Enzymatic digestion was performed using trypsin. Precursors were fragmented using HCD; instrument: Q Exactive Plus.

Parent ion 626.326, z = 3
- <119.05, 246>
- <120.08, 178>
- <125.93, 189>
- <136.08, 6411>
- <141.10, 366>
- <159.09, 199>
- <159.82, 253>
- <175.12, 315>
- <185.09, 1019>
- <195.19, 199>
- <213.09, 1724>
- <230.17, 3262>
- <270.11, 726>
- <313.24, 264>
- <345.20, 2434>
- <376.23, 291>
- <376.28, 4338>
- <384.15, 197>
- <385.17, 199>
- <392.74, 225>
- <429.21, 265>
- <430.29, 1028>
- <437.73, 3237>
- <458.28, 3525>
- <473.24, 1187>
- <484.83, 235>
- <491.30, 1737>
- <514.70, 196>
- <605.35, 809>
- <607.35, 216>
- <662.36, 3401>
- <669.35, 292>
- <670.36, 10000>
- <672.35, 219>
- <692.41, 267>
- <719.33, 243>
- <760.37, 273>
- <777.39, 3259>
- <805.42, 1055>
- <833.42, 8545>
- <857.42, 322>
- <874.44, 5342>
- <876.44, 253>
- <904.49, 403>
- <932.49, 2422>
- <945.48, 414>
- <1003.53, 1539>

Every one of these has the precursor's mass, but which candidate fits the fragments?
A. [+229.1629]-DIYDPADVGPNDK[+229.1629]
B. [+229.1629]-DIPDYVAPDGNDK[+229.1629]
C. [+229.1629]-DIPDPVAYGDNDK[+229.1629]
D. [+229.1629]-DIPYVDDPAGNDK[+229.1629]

Best fit: B

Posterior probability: 99%
Assignments:
| m/z | ion |
|---|---|
| 136.08 | immonium Y |
| 185.09 | internal PD-CO |
| 213.09 | internal PD |
| 230.17 | cleaved tag |
| 270.11 | internal PDG |
| 345.20 | b1 |
| 376.28 | y1 |
| 384.15 | internal PDGN |
| 429.21 | y6-NH3(2+) |
| 430.29 | a2 |
| 437.73 | y6(2+) |
| 458.28 | b2 |
| 473.24 | y7(2+) |
| 491.30 | y2 |
| 605.35 | y3 |
| 662.36 | y4 |
| 670.36 | b4 |
| 760.37 | y5-NH3 |
| 777.39 | y5 |
| 805.42 | a5 |
| 833.42 | b5 |
| 857.42 | y6-NH3 |
| 874.44 | y6 |
| 904.49 | a6 |
| 932.49 | b6 |
| 945.48 | y7 |
| 1003.53 | b7 |